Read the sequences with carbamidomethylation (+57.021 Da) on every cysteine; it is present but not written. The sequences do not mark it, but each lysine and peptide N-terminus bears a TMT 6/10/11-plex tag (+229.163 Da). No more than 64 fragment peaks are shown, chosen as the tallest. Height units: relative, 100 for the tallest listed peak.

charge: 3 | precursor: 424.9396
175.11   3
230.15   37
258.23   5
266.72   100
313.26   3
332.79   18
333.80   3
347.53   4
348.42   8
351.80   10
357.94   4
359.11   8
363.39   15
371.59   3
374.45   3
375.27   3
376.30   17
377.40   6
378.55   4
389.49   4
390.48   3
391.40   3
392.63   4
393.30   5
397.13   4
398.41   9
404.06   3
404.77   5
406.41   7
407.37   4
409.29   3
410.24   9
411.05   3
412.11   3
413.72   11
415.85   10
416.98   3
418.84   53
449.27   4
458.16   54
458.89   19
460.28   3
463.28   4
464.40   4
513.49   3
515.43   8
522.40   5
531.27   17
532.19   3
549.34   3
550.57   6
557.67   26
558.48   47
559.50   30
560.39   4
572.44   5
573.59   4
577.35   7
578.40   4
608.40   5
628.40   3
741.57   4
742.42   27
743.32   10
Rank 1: ETAPLRK
Probability: 0.98
PTMs: only the fixed ones
Molecular formula: C51[13C]8H103N13[15N]2O15
Calculated monoisotopic mass: 1271.7967 Da
Mass error: +0.2 ppm
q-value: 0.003
Protein: Remodeling and spacing factor 1 (RSF1, Q96T23)
Neutral mass: 1271.797 Da
Assignments: 266.72 y2^2+, 359.11 b1, 376.30 y1, 377.40 y1 13C, 418.84 precursor-18^3+, 458.16 y6^2+, 460.28 b2, 531.27 b3, 742.42 y4, 743.32 y4 13C

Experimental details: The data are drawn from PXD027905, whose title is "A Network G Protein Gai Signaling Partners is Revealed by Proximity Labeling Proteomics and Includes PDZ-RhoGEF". Source species: Homo sapiens. The enzyme used for digestion was trypsin. Peptides were fragmented with CID and the spectra were recorded on Orbitrap Fusion. Low-resolution MS/MS; allow 0.5 m/z on fragment masses.